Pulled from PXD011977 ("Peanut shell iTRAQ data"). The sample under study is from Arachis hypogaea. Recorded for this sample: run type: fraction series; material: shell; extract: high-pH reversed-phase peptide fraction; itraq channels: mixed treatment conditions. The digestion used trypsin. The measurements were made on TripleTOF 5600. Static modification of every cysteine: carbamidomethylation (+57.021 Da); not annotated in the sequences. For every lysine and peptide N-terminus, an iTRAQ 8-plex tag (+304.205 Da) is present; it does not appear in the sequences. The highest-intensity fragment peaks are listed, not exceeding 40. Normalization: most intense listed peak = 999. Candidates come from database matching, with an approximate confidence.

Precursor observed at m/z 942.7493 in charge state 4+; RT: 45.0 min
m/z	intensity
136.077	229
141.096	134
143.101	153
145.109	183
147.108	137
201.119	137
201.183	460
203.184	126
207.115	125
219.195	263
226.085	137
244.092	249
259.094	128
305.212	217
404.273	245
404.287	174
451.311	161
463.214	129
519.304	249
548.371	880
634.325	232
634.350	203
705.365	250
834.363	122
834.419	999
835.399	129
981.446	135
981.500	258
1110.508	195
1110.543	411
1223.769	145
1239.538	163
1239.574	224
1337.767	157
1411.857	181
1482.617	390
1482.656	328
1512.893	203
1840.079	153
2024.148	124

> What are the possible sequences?
- VDDAEFEENEVYAIDIVTSTGEGKPK - 99%

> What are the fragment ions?
| m/z | ion |
|---|---|
| 834.419 | b(5) |
| 548.371 | y(2) |
| 1482.656 | b(10) |
| 981.500 | b(6) |
| 705.365 | b(4) |
| 244.092 | internal EN |
| 519.304 | b(2) |
| 634.325 | b(3) |
| 136.077 | imm Y |
| 1239.574 | b(8) |
| 305.212 | whole tag |
| 1512.893 | y(9) |
| 1110.508 | b(7) |
| 1411.857 | y(8) |
| 404.287 | b(1) |
| 451.311 | y(1) |
| 1840.079 | y(12) |
| 1223.769 | y(6) |
| 226.085 | internal EN-H2O |
| 259.094 | internal EE |
| 2024.148 | y(14) |

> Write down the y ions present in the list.
y1, y2, y6, y8, y9, y12 and y14.